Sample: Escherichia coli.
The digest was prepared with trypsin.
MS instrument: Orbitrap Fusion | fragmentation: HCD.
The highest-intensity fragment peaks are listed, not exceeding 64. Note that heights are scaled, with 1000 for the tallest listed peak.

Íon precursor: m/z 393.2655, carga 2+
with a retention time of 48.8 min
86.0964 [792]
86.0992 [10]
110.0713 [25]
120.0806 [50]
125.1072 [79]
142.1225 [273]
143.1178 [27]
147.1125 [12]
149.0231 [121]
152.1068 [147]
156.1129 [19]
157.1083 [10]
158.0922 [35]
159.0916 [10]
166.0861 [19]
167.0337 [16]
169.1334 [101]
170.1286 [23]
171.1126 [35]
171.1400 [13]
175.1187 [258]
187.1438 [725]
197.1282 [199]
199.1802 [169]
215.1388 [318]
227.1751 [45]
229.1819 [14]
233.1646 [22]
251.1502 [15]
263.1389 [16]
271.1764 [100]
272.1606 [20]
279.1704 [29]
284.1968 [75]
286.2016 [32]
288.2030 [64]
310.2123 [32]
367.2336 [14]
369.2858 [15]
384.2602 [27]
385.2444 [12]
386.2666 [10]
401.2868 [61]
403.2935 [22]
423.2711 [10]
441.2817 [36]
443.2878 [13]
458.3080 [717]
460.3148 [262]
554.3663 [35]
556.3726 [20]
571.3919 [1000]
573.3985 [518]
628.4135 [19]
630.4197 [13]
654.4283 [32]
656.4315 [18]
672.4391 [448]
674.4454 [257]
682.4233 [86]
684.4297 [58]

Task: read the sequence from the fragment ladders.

The precursor m/z of 393.2655 at charge 2+ translates to a neutral mass of 784.516 Da.

Starting from water plus a proton (19.018), the y series reads from the C-terminus:
y1 175.1187: +156.1009 = R
y2 288.2030: +113.0843 = L/I
y3 401.2868: +113.0838 = L/I
y4 458.3080: +57.0212 = G
y5 571.3919: +113.0839 = L/I
y6 672.4391: +101.0472 = T
Last y ion to whole peptide (MH+): 113.08 = L/I

b ions read from the N-terminal end; the starting point is a proton (1.007):
b2 215.1388: +214.1315 = perhaps L/I + T (order unknown)
b4 385.2444: +170.1056 = perhaps A + V, or G + L/I (order unknown)
Step from the final b ion to the whole peptide (MH+ - H2O): 382.27 = a stretch that the mass alone does not identify

Peptide: LTLGLLR | calculated mass: 784.517 Da. The masses do not tell L from I, so that choice is not read from the ladders.

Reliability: confident, 99%
Peaks accounted for: 175.1187 [y1], 288.2030 [y2], 401.2868 [y3], 458.3080 [y4], 571.3919 [y5], 286.2016 [y5²⁺], 672.4391 [y6], 215.1388 [b2], 385.2444 [b4], 157.1083 [y1-H2O], 158.0922 [y1-NH3], 271.1764 [y2-NH3], 441.2817 [y4-NH3], 554.3663 [y5-NH3], 654.4283 [y6-H2O], 197.1282 [b2-H2O], 310.2123 [b3-H2O], 367.2336 [b4-H2O], 187.1438 [a2], 384.2602 [p-H2O²⁺], 143.1178 [LG-CO internal], 171.1126 [LG internal], 199.1802 [LL-CO internal], 227.1751 [LL internal], 272.1606 [TLG internal], 284.1968 [LGL internal], 86.0964 [imm. L/I]